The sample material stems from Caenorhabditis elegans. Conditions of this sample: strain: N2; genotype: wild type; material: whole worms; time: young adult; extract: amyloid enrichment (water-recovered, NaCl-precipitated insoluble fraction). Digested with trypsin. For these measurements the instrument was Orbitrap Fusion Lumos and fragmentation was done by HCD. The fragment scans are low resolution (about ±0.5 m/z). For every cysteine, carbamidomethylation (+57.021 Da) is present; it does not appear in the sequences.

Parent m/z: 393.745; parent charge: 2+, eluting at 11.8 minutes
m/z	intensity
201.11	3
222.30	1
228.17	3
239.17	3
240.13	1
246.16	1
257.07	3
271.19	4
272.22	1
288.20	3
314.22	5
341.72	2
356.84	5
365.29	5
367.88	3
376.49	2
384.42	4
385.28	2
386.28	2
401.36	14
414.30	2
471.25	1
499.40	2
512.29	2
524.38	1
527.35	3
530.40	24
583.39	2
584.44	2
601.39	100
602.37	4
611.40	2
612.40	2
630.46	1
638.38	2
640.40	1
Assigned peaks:
ion	m/z
y5+	601.39
y4+	530.40
y3+	401.36
y6++	365.29
y2-NH3+	271.19
y5+ 13C	602.37
b3-H2O+	239.17
y2+	288.20
y4-H2O+	512.29
Best match: GKAELLR [99%]
Molecular formula: C34H63N11O10 | Matched intensity: 73% | Cleavages seen: 5 of 6 | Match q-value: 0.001 | From protein: Myosin-4 (unc-54, P02566) | Position in protein: 1616-1622